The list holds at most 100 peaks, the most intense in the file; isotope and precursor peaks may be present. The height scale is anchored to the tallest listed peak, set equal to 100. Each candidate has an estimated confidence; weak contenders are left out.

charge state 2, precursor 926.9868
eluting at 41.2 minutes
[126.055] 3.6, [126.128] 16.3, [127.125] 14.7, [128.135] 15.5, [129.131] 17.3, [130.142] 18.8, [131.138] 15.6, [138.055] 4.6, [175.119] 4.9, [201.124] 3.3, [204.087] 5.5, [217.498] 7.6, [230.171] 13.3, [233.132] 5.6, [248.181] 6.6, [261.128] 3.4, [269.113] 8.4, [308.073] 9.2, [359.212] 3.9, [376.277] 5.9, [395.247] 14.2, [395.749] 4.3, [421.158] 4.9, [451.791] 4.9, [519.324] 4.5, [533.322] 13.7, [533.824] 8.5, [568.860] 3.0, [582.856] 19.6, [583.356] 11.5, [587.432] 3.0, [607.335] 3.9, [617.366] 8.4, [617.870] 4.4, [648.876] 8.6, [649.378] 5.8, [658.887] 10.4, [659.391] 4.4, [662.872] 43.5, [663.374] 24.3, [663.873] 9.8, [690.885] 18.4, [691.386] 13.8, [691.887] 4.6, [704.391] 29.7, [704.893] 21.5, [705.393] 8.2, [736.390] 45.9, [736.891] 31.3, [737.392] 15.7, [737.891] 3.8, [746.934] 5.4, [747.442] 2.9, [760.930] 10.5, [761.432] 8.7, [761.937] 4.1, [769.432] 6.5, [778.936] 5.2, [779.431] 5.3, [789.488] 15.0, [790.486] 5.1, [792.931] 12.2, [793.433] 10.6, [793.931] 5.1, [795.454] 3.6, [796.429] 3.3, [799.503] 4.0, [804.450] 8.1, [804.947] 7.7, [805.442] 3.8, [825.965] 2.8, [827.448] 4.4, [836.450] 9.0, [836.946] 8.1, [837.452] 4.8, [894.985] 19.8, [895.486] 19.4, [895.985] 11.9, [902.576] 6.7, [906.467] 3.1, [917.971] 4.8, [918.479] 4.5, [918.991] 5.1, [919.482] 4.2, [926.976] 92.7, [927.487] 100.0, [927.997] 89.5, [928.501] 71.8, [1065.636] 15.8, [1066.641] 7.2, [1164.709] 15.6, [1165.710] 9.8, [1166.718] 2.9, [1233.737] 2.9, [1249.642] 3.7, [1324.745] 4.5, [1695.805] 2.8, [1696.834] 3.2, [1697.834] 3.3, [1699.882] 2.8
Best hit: (+229.16)-K(+229.16)SDIYVC(+57.02)M(+15.99)ISY 99%
Mods: a TMT 6/10/11-plex tag on the N-terminus, a TMT 6/10/11-plex tag on K1, carbamidomethylation on C7 and oxidation on M8
Calculated mass: 1851.9516 Da
Mass error: +4.0 ppm
Bonds covered: 9 of 10
From protein: Rab GDP dissociation inhibitor alpha (Gdi1, P50398)
Observed mass: 1851.959 Da
Cleavage: one end was not made by the enzyme
Order not fixed by the main ion series: S2-D3
Assignments: 269.113 y(2), 587.432 b(1), 789.488 b(3), 902.576 b(4), 1065.636 b(5), 533.322 b(5)²⁺, 1164.709 b(6), 582.856 b(6)²⁺, 1324.745 b(7), 662.872 b(7)²⁺, 736.390 b(8)²⁺, 792.931 b(9)²⁺, 836.450 b(10)²⁺, 827.448 b(10)-H2O²⁺, 894.985 parent-CH4SO²⁺, 917.971 parent-H2O²⁺, 421.158 int(C(+57.02)M(+15.99)I), 230.171 cleaved tag, 126.128 reporter, 127.125 reporter, 128.135 reporter, 129.131 reporter, 130.142 reporter, 131.138 reporter, 533.824 b(5)²⁺ 13C, 583.356 b(6)²⁺ 13C, 663.374 b(7)²⁺ 13C, 663.873 b(7)²⁺ 13C2, 736.891 b(8)²⁺ 13C, 737.392 b(8)²⁺ 13C2, 737.891 b(8)²⁺ 13C3, 790.486 b(3) 13C, 793.433 b(9)²⁺ 13C, 793.931 b(9)²⁺ 13C2, 836.946 b(10)²⁺ 13C, 837.452 b(10)²⁺ 13C2, 895.486 parent-CH4SO²⁺ 13C, 895.985 parent-CH4SO²⁺ 13C2, 918.479 parent-H2O²⁺ 13C, 1066.641 b(5) 13C, 1165.710 b(6) 13C, 1166.718 b(6) 13C2

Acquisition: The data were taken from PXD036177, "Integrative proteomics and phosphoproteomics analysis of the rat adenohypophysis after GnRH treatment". The sample was obtained from Rattus norvegicus. Recorded for this sample: material: adenohypophysis; multiplexed conditions: negative control and GnRH (gonadorelin) treated. Digestion of the proteins employed trypsin. Spectra were recorded on Q Exactive HF using HCD fragmentation.